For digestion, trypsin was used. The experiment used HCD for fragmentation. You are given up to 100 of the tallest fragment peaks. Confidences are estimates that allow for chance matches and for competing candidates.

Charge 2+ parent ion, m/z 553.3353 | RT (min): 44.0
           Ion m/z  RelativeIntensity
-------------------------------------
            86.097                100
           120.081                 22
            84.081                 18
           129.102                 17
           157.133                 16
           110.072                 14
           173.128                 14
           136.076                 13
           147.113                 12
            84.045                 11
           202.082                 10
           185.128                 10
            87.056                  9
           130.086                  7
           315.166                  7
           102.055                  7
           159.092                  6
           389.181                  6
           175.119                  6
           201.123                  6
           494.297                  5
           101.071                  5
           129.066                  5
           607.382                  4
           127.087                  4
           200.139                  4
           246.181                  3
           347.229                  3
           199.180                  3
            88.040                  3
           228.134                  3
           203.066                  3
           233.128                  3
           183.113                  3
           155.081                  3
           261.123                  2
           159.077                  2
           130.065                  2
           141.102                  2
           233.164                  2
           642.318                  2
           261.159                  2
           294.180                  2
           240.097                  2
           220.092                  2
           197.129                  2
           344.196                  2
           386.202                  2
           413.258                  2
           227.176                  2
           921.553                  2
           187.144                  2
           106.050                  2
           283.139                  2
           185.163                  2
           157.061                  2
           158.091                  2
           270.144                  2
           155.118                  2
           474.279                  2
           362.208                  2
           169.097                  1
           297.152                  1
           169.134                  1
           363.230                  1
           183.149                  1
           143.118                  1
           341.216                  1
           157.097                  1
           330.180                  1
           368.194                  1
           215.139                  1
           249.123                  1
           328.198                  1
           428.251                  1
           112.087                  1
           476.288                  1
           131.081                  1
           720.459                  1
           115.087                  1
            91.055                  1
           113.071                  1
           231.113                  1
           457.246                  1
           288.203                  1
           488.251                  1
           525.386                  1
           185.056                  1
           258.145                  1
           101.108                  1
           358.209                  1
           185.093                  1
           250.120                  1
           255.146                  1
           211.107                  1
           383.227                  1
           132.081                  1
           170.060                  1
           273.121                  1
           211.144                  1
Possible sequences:
1. LASNIIFTVK 0.95
Chemical formula: C52H88N12O14
Monoisotopic mass: 1104.6543 Da
Precursor mass error: +1.6 ppm
Intensity explained: 66%
Cleavages seen: 7 of 9
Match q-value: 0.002
Measured neutral mass: 1104.656 Da
Termini: one end was not made by the enzyme
Peak identities: y1 147.113; y2 246.181; y3 347.229; y4 494.297; y5 607.382; y6 720.459; b2 185.128; b4 386.202; y1-H2O 129.102; y1-NH3 130.086; y4-H2O 476.288; b4-H2O 368.194; a2 157.133; a4 358.209; int(AS-CO) 131.081; int(AS) 159.077; int(TV-CO) 173.128; int(TV-H2O) 183.113; int(II-CO) 199.180; int(NI-CO) 200.139; int(TV) 201.123; int(SN) 202.082; int(II) 227.176; int(NI) 228.134; int(FT-H2O) 231.113; int(IF-CO) 233.164; int(FT) 249.123; int(IF) 261.159; int(ASN) 273.121; int(SNI) 315.166; int(NII) 341.216; int(IFT-H2O) 344.196; int(IFT) 362.208; int(SNII) 428.251; imm(K-NH3) 84.081; imm(L/I) 86.097; imm(N) 87.056; imm(K) 101.108; imm(F) 120.081